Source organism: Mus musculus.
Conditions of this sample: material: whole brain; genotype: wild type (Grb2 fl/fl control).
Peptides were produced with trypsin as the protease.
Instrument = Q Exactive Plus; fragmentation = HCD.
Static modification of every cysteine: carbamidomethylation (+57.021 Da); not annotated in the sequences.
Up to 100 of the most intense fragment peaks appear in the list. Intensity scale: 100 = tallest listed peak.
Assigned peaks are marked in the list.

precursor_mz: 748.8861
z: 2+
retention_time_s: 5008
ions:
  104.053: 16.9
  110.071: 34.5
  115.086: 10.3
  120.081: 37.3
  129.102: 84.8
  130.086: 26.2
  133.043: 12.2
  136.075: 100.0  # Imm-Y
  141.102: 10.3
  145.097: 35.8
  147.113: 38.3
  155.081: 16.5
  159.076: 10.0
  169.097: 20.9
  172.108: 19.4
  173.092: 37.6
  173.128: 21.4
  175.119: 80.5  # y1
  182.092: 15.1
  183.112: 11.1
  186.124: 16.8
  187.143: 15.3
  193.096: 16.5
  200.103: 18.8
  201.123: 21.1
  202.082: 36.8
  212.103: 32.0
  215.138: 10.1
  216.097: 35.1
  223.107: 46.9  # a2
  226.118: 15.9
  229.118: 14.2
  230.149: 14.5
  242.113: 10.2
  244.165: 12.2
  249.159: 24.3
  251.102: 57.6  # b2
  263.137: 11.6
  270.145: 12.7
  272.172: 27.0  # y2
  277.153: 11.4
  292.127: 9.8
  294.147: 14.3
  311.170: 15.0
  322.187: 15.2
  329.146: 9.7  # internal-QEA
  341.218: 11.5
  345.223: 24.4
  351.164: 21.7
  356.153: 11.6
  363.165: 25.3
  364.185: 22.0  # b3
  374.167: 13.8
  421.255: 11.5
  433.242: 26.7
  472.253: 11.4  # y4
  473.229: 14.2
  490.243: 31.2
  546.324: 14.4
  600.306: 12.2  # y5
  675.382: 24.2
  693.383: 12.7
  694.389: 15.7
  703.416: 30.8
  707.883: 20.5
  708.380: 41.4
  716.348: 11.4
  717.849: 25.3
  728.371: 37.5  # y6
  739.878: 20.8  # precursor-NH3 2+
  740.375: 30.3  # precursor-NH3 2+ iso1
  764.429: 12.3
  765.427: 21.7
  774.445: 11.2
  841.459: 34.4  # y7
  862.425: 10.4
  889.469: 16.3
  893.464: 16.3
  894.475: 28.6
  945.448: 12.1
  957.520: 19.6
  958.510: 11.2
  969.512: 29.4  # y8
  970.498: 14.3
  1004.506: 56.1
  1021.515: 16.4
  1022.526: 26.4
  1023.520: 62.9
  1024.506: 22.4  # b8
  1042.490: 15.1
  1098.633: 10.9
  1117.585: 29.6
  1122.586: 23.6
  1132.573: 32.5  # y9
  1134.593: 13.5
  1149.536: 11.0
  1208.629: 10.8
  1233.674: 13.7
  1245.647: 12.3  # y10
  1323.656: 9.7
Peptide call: SYLYQLQQEAPR with an M+1 precursor
P(correct): 85%
Alternative assignments: -
PTMs: none | Chemical formula: C67H102N18O21 | Calculated monoisotopic mass: 1494.7467 Da | Cleavages seen: 9 of 11 | Order taken from the database: S1-Y2, E9-A10
Further peaks fit a co-eluting peptide: TASNVEEAFINTAK (2+), giving y1 147.113, b2 173.092, b4 374.167, y4 433.242, y5 546.324, y7 764.429